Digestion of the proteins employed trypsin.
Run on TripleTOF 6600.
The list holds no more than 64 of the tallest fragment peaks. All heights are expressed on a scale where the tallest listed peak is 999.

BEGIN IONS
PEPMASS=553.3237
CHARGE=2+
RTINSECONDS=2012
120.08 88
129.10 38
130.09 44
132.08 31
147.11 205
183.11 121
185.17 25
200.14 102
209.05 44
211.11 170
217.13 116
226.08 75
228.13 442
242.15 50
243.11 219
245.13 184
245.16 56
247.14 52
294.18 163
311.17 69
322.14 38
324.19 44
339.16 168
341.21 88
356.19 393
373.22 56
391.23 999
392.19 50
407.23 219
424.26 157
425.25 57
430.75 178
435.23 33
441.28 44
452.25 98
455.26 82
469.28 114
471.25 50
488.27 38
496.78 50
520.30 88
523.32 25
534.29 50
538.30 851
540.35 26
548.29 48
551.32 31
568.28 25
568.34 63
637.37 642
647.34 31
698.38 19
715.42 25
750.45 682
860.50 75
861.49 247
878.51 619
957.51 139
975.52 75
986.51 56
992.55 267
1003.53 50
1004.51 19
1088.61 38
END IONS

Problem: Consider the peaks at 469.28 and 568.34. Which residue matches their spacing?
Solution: Here the gap is 99.06, a match for valine (V) with its residue mass of 99.07.

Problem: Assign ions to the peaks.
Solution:
  147.11 y1
  294.18 y2
  391.23 y3
  538.30 y4
  637.37 y5
  750.45 y6
  878.51 y7
  992.55 y8
  496.78 y8(2+)
  228.13 b2
  356.19 b3
  469.28 b4
  568.34 b5
  715.42 b6
  129.10 y1-H2O
  130.09 y1-NH3
  373.22 y3-H2O
  861.49 y7-NH3
  975.52 y8-NH3
  488.27 y8-NH3(2+)
  211.11 b2-NH3
  339.16 b3-NH3
  452.25 b4-NH3
  551.32 b5-NH3
  698.38 b6-NH3
  200.14 a2
  441.28 a4
  540.35 a5
  217.13 internal FP-CO
  243.11 internal NQ
  245.13 internal FP
  247.14 internal VF
  341.21 internal QLV
  455.26 internal NQLV
  120.08 imm(F)

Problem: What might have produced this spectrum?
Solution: LNQLVFPFK
Confidence in the match: 99%

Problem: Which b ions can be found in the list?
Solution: b2, b3, b4, b5 and b6.